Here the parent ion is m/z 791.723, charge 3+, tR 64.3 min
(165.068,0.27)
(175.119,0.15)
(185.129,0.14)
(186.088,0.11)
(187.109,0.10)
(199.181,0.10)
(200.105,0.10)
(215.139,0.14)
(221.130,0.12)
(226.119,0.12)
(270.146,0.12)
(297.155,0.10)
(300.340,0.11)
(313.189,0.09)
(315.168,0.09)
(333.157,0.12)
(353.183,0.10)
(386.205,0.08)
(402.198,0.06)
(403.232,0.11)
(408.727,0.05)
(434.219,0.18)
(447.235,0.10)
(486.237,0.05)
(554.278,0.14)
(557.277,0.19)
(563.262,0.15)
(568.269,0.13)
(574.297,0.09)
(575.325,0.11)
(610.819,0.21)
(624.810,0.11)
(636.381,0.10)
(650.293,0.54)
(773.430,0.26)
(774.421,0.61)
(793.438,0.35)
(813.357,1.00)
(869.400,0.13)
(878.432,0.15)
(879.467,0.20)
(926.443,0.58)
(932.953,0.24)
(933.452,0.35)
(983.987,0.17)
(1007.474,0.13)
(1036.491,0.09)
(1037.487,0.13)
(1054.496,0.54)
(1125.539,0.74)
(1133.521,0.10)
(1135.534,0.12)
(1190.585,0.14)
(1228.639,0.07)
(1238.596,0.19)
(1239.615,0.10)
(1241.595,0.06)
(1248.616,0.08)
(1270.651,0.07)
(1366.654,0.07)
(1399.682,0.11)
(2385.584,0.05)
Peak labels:
175.119 → y1 +R
434.219 → y4 +MAG
563.262 → y5 +E
650.293 → y6 +S
813.357 → y7 +Y
926.443 → y8 +L
1054.496 → y9 +Q
1125.539 → y10 +A
1238.596 → y11 +I
1366.654 → y13 +GA
878.432 → b7
1007.474 → b8 +E
1135.534 → b10 +GA
568.269 → b10++
1248.616 → b11 +I
624.810 → b11++
1036.491 → y9-H2O
1037.487 → y9-NH3
610.819 → y11-H2O++
185.129 → int(AI)
200.105 → int(AQ)
313.189 → int(IAQ)
386.205 → int(KEGA)
Peptide: EFRDTTKEGAIAQLYSEMAGR, confident
Modifications: none
Protein match: 60S ribosomal protein L18a (PF3D7_1341200, Q8IDS6)
Protein positions: 102-122
Neutral mass: 2372.147 Da
Residues the ladder does not order: E1-K7, G9-A10, M18-G20

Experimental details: Source organism: Plasmodium falciparum 3D7. Recorded for this sample: strain: 3D7. Digested with trypsin. Data were collected with HCD fragmentation on Q Exactive HF-X.